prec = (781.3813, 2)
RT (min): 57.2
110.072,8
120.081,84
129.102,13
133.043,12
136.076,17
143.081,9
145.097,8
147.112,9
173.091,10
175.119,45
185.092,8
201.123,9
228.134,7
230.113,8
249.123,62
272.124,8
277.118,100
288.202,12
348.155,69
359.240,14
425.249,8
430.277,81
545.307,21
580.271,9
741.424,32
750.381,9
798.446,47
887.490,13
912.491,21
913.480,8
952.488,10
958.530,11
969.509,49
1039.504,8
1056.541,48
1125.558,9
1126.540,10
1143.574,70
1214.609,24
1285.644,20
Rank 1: FEAASSGNGPVDAAIR
Certainty: 0.99
Competing matches: none
PTMs: none
Elemental formula: C66H104N20O24
Bond coverage: 13 of 15
Neutral mass: 1560.748 Da
Order taken from the database: F1-E2, P10-V11
Interpreted peaks:
immonium F	120.081
int(AA)	143.081
y1	175.119
int(AAS)	230.113
a2	249.123
int(EAA)	272.124
b2	277.118
y2	288.202
b3	348.155
y3	359.240
y4	430.277
y5	545.307
y7	741.424
y8	798.446
y9	912.491
y10-NH3	952.488
y10	969.509
y11	1056.541
y12-H2O	1125.558
y12-NH3	1126.540
y12	1143.574
y13	1214.609
y14	1285.644

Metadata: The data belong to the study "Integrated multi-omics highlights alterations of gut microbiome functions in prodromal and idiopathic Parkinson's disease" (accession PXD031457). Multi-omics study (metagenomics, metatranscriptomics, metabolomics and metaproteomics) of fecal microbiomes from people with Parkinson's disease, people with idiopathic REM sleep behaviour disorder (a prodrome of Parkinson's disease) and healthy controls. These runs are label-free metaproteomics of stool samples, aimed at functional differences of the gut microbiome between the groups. Recorded for this sample: organism: human gut metagenome; material: feces. For digestion, trypsin was used. Data were collected on Q Exactive HF.